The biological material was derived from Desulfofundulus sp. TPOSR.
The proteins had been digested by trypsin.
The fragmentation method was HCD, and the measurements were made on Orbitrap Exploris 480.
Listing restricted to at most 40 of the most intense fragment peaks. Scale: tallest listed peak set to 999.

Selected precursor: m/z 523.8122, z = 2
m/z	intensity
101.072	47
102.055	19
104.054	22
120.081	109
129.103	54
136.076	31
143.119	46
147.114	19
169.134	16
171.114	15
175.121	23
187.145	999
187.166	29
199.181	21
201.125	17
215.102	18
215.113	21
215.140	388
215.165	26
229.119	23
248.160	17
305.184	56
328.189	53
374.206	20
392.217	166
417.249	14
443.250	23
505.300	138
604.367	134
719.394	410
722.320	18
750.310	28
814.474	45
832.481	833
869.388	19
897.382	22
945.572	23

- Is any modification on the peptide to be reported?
  No, nothing to report.

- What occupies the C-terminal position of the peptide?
  Lysine [K].

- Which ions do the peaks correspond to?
  147.11 is y1, 248.16 is y2, 305.18 is y3, 392.22 is y4, 505.30 is y5, 604.37 is y6, 719.39 is y7, 832.48 is y8, 945.57 is y9, 215.14 is b2, 443.25 is b4, 129.10 is y1-H2O, 374.21 is y4-H2O, 814.47 is y8-H2O, 187.15 is a2, 201.13 is int IS, 215.10 is int DV, 229.12 is int LD, 328.19 is int LDV

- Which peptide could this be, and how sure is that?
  {"TLLDVISGTK": 0.99}